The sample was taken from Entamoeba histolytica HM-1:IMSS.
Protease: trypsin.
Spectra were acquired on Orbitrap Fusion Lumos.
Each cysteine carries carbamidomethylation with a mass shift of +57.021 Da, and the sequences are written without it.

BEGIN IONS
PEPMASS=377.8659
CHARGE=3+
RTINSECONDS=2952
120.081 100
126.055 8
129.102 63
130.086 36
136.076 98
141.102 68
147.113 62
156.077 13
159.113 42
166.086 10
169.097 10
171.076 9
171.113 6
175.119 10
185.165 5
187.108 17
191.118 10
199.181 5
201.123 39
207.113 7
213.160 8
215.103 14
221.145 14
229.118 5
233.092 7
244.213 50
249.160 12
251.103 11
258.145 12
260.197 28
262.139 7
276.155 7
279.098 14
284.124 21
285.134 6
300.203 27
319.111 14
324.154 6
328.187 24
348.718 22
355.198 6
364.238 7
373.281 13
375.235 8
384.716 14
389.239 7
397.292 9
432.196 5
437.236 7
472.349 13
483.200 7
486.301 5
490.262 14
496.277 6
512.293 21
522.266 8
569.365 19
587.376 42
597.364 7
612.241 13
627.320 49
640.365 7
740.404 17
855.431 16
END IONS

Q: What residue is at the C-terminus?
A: Histidine (H).

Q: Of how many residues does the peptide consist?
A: A total of 9 residues.

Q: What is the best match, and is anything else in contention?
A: IYDIDSLRH, 0.99

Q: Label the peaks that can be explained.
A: 136.076: immonium Y, 156.077: y1+, 249.160: a2+, 512.293: y4+, 627.320: y5+, 740.404: y6+, 855.431: y7+

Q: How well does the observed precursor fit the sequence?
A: A theoretical m/z of 377.8646 puts the error at +3.4 ppm.

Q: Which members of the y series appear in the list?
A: y1, y4, y5, y6 and y7.

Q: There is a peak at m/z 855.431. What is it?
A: At m/z 855.431: y7+, corresponding to the last 7 residues (DIDSLRH), charge 1+.